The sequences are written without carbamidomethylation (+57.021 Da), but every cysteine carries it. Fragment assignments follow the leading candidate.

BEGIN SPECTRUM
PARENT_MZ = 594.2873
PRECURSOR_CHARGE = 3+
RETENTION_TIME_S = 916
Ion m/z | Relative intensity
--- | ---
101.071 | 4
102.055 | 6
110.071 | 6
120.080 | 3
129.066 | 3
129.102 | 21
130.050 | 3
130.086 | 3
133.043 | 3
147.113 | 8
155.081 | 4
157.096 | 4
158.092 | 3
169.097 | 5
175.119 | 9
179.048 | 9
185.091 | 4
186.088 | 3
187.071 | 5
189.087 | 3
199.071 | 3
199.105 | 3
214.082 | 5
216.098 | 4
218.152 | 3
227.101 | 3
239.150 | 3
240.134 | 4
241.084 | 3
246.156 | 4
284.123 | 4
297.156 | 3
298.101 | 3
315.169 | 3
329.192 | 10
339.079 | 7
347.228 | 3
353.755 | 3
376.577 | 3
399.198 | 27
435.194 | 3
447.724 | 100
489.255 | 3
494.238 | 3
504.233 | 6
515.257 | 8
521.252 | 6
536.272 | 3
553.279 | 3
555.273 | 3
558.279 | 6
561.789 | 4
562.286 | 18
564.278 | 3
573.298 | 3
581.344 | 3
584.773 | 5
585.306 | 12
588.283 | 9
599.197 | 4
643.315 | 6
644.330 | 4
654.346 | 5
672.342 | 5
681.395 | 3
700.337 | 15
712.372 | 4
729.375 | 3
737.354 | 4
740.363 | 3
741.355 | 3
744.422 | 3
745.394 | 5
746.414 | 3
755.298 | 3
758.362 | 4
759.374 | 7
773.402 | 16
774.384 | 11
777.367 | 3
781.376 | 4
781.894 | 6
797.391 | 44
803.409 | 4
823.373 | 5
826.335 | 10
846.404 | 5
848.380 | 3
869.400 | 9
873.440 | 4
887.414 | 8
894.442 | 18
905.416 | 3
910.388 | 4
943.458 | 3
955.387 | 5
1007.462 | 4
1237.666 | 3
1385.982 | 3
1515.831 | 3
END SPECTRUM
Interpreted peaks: 175.119 y(1) +R | 329.192 y(3) +GP | 515.257 y(5) +GE | 643.315 y(6) +Q | 700.337 y(7) +G | 797.391 y(8) +P | 399.198 y(8)++ | 894.442 y(9) +P | 447.724 y(9)++ | 758.362 b(7) | 887.414 b(8) +E | 158.092 y(1)-NH3 | 239.150 b(2)-H2O | 240.134 b(2)-NH3 | 120.080 b(2)-H2O++ | 555.273 b(5)-NH3 | 740.363 b(7)-H2O | 869.400 b(8)-H2O | 101.071 a(1) | 588.283 p-H2O+++ | 155.081 PG internal | 186.088 GQ internal | 187.071 EG internal | 227.101 EP internal | 284.123 GEP internal | 102.055 imm E
Assignment: QKSVEEGEPPGQGEGPR
Match confidence: very strong
Modifications: none | Elemental formula: C73H117N23O29 | Precursor error: +0.7 ppm | Bond coverage: 8 of 16 | Order not shown by the fragments: Q1-G7, G13-E14, G15-P16

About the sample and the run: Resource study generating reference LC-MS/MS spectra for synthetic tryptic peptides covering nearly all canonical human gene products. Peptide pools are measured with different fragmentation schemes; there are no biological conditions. Conditions of this sample: run type: standard. Fragmentation by HCD. The peptides are synthetic standards.